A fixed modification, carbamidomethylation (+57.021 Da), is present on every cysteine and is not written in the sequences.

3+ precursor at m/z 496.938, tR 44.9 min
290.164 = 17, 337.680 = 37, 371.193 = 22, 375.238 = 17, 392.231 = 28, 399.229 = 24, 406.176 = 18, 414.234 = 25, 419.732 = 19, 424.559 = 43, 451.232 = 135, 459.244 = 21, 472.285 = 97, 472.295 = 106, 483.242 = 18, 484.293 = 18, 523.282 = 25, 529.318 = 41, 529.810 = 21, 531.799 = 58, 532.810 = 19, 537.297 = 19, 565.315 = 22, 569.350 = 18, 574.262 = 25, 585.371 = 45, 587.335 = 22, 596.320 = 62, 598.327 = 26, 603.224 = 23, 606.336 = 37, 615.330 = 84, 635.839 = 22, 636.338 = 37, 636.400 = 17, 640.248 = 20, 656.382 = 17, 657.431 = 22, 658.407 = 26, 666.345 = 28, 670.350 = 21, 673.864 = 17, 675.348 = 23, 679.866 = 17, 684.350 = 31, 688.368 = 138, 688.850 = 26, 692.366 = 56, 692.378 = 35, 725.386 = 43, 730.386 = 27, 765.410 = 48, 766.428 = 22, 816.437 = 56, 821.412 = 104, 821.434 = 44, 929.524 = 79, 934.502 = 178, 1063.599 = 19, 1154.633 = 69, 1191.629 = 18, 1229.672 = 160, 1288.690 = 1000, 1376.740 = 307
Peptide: ISPEKLEQLFER
Confidence: 99%
Competing matches: n/a
Monoisotopic mass: 1487.7984 Da | Cleavages seen: 8 of 11 | Neutral mass: 1487.792 Da
Peak labels: y10 = 1288.690; y7 = 934.502; y11²⁺ = 688.368; y3 = 451.232; y6 = 821.412; y9²⁺ = 596.320; y8²⁺ = 531.799; int PEKLEQ = 725.386; y10-NH3²⁺ = 636.338; y5-H2O²⁺ = 337.680; y5 = 692.378; y8-NH3²⁺ = 523.282; b7²⁺ = 399.229; y5-NH3 = 675.348; int LEQ = 371.193; y10-H2O²⁺ = 635.839; y7-NH3²⁺ = 459.244; b5-H2O = 537.297; y9 = 1191.629

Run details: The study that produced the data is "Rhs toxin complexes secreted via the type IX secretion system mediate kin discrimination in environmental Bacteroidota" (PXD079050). Species: Chryseobacterium nematophagum. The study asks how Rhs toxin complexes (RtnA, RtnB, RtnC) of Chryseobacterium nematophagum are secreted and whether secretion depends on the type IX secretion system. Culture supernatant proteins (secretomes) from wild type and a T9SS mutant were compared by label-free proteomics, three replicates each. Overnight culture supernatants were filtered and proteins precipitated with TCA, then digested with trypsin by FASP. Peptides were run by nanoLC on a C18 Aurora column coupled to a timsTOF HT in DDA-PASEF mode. The protein sample was treated with trypsin for digestion. The measurements were made on timsTOF HT.